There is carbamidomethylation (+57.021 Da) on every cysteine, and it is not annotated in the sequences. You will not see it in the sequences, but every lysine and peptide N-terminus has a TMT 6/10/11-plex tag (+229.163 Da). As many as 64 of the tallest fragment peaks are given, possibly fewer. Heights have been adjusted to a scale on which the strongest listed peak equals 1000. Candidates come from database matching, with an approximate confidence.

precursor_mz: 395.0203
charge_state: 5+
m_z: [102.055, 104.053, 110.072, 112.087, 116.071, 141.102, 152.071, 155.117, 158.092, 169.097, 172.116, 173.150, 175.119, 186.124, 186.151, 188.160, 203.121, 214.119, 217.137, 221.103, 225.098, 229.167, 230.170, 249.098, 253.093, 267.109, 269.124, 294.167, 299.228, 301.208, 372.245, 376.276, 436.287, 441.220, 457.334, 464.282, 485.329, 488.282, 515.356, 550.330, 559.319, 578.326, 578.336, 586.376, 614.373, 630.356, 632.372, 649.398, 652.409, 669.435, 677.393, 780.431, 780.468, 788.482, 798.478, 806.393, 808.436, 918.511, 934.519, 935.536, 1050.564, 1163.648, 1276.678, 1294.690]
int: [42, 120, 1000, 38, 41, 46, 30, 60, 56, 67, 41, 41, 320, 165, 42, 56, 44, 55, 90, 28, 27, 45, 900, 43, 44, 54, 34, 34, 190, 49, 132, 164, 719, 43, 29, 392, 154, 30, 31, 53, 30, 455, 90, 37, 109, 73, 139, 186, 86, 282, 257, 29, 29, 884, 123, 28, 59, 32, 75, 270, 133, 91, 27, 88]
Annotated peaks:
ion	m/z
y(1)	376.276
y(3)	669.435
y(4)	798.478
y(5)	935.536
y(6)	1050.564
y(7)	1163.648
y(8)	1294.690
b(2)	464.282
b(3)	578.326
b(4)	677.393
b(5)	808.436
y(2)-NH3	515.356
y(3)-NH3	652.409
y(4)-H2O	780.468
y(5)-NH3	918.511
y(8)-H2O	1276.678
a(1)	299.228
a(2)	436.287
a(3)	550.330
a(4)	649.398
NV-CO internal	186.124
NV internal	214.119
DH-CO internal	225.098
HE-H2O internal	249.098
DH internal	253.093
HE internal	267.109
HR internal	294.167
E immonium	102.055
M immonium	104.053
H immonium	110.072
R-NH3 immonium	112.087
whole tag	230.170
Interpretation: PHNVMIDHEHRK (confident, 99%)
Calculated monoisotopic mass: 1970.0674 Da
Bond coverage: 9 of 11
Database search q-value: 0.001
Order not fixed by the main ion series: P1-H2, H10-R11

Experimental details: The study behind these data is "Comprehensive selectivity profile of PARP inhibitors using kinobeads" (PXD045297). Species sampled: Homo sapiens. Conditions of this sample: material: lysate mix of HEK293, K-562, HepG2 cells and placenta; method: kinobeads pull-down, TMT labelled. Cleaved with trypsin.